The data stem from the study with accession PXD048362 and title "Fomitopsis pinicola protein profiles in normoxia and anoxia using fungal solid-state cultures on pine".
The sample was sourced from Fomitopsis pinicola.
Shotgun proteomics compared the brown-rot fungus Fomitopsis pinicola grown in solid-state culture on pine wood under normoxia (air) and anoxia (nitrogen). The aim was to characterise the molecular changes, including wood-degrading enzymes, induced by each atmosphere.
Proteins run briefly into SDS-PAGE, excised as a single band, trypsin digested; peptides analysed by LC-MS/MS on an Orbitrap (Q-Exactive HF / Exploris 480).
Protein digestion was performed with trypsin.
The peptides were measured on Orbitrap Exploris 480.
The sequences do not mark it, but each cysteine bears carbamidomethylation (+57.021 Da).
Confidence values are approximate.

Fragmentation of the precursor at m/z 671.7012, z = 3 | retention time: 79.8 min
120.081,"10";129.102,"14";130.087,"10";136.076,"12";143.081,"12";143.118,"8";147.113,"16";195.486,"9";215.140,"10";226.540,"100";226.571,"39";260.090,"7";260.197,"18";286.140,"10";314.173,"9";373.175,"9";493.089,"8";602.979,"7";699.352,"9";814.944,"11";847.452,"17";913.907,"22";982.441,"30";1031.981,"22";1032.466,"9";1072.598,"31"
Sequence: AALEALGSDIPKPEFVDLK, fairly confident
Elemental formula: C92H149N21O29; Backbone bonds with an ion: 6 of 18; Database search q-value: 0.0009; Source protein: Isopropylmalate dehydrogenase-like domain-containing protein (FOMPIDRAFT_1022714, S8EHT9); Location: 32-50; Observed mass: 2012.082 Da
Ions assigned: 147.113 (y1+), 260.197 (y2+), 847.452 (y7+), 1072.598 (y9+), 814.944 (y15++), 143.081 (b2+), 129.102 (y1-H2O+), 130.087 (y1-NH3+), 314.173 (ALE internal), 120.081 (imm F)